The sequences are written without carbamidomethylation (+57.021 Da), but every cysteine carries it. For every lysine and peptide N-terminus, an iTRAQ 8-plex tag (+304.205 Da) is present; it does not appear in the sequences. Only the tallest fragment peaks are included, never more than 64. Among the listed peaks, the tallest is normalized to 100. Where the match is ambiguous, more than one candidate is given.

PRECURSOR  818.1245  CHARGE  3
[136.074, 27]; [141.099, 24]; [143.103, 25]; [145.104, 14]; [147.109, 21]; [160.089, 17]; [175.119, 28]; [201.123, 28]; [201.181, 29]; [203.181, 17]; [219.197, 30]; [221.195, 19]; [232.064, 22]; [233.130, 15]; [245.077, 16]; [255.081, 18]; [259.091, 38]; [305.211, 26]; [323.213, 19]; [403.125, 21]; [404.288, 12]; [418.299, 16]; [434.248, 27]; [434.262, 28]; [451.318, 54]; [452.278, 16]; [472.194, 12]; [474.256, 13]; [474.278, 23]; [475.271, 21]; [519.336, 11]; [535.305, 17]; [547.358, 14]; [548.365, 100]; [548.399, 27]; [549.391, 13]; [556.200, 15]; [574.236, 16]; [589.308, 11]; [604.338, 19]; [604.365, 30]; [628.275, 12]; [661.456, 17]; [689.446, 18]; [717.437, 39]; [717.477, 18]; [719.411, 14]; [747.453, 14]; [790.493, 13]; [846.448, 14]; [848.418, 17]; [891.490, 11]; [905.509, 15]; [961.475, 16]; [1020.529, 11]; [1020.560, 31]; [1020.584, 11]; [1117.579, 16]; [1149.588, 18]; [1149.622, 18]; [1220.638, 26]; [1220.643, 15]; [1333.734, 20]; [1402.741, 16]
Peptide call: ELGITSDEALSLEELPK
Match probability: 65%
Alternative assignments: ELGITSDEALSLEEIPK, 35%
Assignments (best match):
305.211 → whole tag
434.262 → b1
451.318 → y1
519.336 → a2
548.365 → y2
604.365 → b3
661.456 → y3
689.446 → a4
717.437 → b4
790.493 → y4
905.509 → b6
1020.560 → b7
1149.588 → b8
1220.638 → b9
1333.734 → b10
1402.741 → b11-H2O

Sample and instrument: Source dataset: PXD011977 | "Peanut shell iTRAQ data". The material is from Arachis hypogaea. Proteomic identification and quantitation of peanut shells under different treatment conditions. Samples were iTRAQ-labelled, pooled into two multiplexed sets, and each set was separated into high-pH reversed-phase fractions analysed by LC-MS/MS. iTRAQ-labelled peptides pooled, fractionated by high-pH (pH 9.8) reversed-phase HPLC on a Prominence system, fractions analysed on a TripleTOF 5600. The sample: run type: fraction series; material: shell; extract: high-pH reversed-phase peptide fraction; itraq channels: mixed treatment conditions. Cleavage enzyme: trypsin. Acquisition instrument: TripleTOF 5600.